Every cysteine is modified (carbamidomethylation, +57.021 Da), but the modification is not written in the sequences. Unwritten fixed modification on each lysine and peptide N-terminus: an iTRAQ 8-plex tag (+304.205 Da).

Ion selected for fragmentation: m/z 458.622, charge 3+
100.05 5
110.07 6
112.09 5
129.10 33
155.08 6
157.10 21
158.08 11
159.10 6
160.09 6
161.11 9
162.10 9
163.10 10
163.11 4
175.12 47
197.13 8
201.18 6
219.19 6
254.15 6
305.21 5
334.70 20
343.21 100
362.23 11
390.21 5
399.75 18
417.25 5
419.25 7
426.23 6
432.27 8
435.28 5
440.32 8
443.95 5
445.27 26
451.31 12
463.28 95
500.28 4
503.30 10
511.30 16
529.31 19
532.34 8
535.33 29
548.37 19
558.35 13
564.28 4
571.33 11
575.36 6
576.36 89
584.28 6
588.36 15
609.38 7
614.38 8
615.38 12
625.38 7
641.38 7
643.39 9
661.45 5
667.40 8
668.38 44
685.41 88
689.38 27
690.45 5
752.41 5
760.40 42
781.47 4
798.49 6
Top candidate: GTILPGVTRR
Est. probability: 0.99
Modifications: only the fixed ones; Theoretical neutral mass: 1372.8457 Da; Cleavages seen: 7 of 9; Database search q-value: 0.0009; From protein: Branched-chain-amino-acid aminotransferase (PTTT1_LOCUS39446, A0A8J9TU29); Organism: Phaeodactylum tricornutum; Residues whose order the peaks leave open: G6-V7, T8-R9
Matched peaks:
175.12	y1
432.27	y3
588.36	y5
685.41	y6
343.21	y6(2+)
798.49	y7
399.75	y7(2+)
362.23	b1
463.28	b2
576.36	b3
571.33	y5-NH3
667.40	y6-H2O
668.38	y6-NH3
334.70	y6-NH3(2+)
781.47	y7-NH3
445.27	b2-H2O
558.35	b3-H2O
435.28	a2
548.37	a3
129.10	int. GV-CO
155.08	int. PG
157.10	int. GV
254.15	int. PGV
511.30	int. PGVTR
112.09	imm R-NH3

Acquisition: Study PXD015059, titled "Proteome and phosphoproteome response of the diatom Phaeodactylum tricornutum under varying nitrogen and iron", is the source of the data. The specimen is from Phaeodactylum tricornutum. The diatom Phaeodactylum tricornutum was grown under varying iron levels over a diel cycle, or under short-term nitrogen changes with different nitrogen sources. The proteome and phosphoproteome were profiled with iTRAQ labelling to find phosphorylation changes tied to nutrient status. Conditions of this sample: material: cells. The enzyme used for digestion was trypsin. Spectra were acquired on LTQ Orbitrap Velos.